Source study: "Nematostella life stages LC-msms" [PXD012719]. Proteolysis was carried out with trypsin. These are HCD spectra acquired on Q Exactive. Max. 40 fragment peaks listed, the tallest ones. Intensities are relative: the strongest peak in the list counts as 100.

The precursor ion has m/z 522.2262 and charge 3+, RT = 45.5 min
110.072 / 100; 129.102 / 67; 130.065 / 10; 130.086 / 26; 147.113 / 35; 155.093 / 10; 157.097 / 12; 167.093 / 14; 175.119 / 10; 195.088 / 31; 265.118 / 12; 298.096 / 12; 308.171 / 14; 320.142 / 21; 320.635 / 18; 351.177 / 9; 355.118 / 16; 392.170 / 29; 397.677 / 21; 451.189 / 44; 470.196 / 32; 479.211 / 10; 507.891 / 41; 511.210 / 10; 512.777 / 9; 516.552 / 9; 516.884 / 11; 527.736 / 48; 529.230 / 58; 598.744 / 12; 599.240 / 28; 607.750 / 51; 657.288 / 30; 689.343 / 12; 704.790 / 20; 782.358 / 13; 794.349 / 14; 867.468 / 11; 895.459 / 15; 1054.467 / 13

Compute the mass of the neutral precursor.
(m/z − 1.00728) × 3 = 1563.657 Da.

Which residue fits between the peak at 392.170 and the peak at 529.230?
Observed 137.060, residue mass 137.059, matched to histidine (H).

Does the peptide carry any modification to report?
Yes. Mods: carbamylation on the N-terminus, carbamidomethylation on C4 and carbamidomethylation on C11.

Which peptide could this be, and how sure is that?
- [+43.0058]-LGHC[+57.0215]PYHQHGC[+57.0215]R | fairly confident, 85%
- another sequence or form | doubtful, 15%

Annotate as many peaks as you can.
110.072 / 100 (Imm-H); 129.102 / 67 (a(1)); 130.065 / 10 (none); 130.086 / 26 (none); 147.113 / 35 (none); 155.093 / 10 (none); 157.097 / 12 (b(1)); 167.093 / 14 (int GH-CO); 175.119 / 10 (y(1)); 195.088 / 31 (int GH); 265.118 / 12 (y(4)^2); 298.096 / 12 (int HC[+57.0215]); 308.171 / 14 (none); 320.142 / 21 (none); 320.635 / 18 (y(5)-NH3^2); 351.177 / 9 (b(3)); 355.118 / 16 (int GHC[+57.0215]); 392.170 / 29 (y(3)); 397.677 / 21 (y(6)^2); 451.189 / 44 (y(10)^3); 470.196 / 32 (y(11)^3); 479.211 / 10 (y(7)^2); 507.891 / 41 (none); 511.210 / 10 (b(4)); 512.777 / 9 (none); 516.552 / 9 (precursor-NH3^3); 516.884 / 11 (precursor-NH3^3+i); 527.736 / 48 (y(8)^2); 529.230 / 58 (y(4)); 598.744 / 12 (none); 599.240 / 28 (y(9)-NH3^2); 607.750 / 51 (y(9)^2); 657.288 / 30 (y(5)); 689.343 / 12 (none); 704.790 / 20 (y(11)^2); 782.358 / 13 (none); 794.349 / 14 (y(6)); 867.468 / 11 (none); 895.459 / 15 (none); 1054.467 / 13 (y(8))